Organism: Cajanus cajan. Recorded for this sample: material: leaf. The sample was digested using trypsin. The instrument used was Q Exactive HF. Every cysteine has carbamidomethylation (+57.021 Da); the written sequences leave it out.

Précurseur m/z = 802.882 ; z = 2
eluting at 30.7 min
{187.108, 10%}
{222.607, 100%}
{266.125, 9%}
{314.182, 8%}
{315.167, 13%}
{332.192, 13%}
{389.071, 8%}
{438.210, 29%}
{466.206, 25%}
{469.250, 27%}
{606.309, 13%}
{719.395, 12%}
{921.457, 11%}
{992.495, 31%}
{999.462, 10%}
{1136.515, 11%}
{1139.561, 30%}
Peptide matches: {"DVNHFASDIHHQGK": "very strong, 99%"}
PTMs: none | Elemental formula: C69H101N23O22 | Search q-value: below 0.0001 | Source protein: Ubiquinol oxidase (KK1_023574, A0A151T2A4) | Location: 255-268 | Taxon: Cajanus cajan | Residues whose order the peaks leave open: D1-H4, S7-D8, Q12-K14
Fragment ions:
* 187.108 = a2
* 266.125 = HQ internal
* 314.182 = y3-H2O
* 315.167 = y3-NH3
* 332.192 = y3
* 438.210 = a4
* 466.206 = b4
* 469.250 = y4
* 606.309 = y5
* 719.395 = y6
* 921.457 = y8
* 992.495 = y9
* 999.462 = b9
* 1136.515 = b10
* 1139.561 = y10